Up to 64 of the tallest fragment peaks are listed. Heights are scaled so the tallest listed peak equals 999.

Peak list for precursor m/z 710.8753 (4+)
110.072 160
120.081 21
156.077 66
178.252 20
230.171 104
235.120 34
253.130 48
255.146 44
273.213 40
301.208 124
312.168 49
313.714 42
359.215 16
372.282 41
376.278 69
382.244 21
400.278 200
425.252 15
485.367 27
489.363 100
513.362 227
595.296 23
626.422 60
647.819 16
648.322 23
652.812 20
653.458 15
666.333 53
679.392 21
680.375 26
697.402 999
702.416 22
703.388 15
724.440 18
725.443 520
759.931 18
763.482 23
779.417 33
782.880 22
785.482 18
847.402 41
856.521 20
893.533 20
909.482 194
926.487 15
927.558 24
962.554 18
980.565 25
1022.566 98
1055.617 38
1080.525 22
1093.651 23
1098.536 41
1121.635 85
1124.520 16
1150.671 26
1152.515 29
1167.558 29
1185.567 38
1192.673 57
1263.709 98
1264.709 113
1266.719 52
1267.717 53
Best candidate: not identified
Neutral mass: 2839.472 Da

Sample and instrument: Taxon: Desulfitobacterium hafniense DCB-2. Desulfitobacterium hafniense strain DCB-2 was grown in six conditions (pyruvate fermentation and five respiratory combinations of electron donors: pyruvate, lactate, H2; and acceptors: fumarate, the organohalide 3-chloro-4-hydroxyphenylacetate) to identify proteins linked to each energy metabolism. Triplicate cultures (18 samples) were split over two TMT10plex sets with a pooled bridge channel, each set fractionated into 12 OFF-Gel fractions. Experimental condition: strain: DCB-2; material: cells; extract: OFF-Gel peptide fraction; fraction: 03. Digested with trypsin. The fragmentation method was HCD, and the measurements were made on Orbitrap Fusion Lumos.